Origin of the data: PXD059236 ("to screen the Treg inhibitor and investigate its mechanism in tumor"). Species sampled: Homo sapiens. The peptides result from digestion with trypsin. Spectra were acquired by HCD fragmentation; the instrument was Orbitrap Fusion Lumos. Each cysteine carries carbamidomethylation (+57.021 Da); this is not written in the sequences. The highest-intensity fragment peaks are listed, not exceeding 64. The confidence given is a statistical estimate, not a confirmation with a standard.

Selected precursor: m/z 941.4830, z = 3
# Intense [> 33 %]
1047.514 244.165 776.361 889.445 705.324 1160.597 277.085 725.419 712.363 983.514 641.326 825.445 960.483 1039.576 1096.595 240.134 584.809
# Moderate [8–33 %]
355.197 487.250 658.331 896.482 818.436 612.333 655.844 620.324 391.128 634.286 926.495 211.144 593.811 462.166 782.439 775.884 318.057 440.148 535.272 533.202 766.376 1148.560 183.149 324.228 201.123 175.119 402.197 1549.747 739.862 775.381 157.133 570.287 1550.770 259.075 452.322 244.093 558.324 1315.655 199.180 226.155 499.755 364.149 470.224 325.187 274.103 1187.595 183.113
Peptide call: SGEKPLLGGSLM(+15.99)EYAILSAIAAM(+15.99)NEPK
Match probability: 0.99
Modifications: oxidation on M12 and oxidation on M23
Elemental formula: C123H204N30O41S2
Error: +1.1 ppm
Matched intensity: 82%
Backbone bonds with an ion: 20 of 26
Source protein: Heterochromatin protein 1-binding protein 3 (HP1BP3, Q5SSJ5)
Taxon: Homo sapiens
Precursor neutral mass: 2821.427 Da
Interpreted peaks:
183.113,int SL-H2O
183.149,int PL-CO
201.123,int SL
211.144,int PL
226.155,y2-H2O
244.093,int NE
244.165,y2
259.075,int M(+15.99)E-H2O
274.103,b3
277.085,int M(+15.99)E
324.228,int PLL
355.197,y3-H2O
364.149,int EYA
391.128,int M(+15.99)NE
402.197,b4
440.148,int M(+15.99)EY
452.322,int KPLL
462.166,int AM(+15.99)NE
470.224,y4-NH3
487.250,y4
570.287,y5-CH4SO
584.809,b12-H2O++
593.811,b12++
612.333,b6
634.286,y5
641.326,y6-CH4SO
658.331,b13++
705.324,y6
712.363,y7-CH4SO
725.419,b7
739.862,b14++
766.376,b15-H2O++
775.381,b15++
775.884,b15++ isotope
776.361,y7
782.439,b8
825.445,y8-CH4SO
889.445,y8
896.482,y9-CH4SO
926.495,b10
960.483,y9
983.514,y10-CH4SO
1039.576,b11
1047.514,y10
1096.595,y11-CH4SO
1160.597,y11
1315.655,b13
1549.747,b15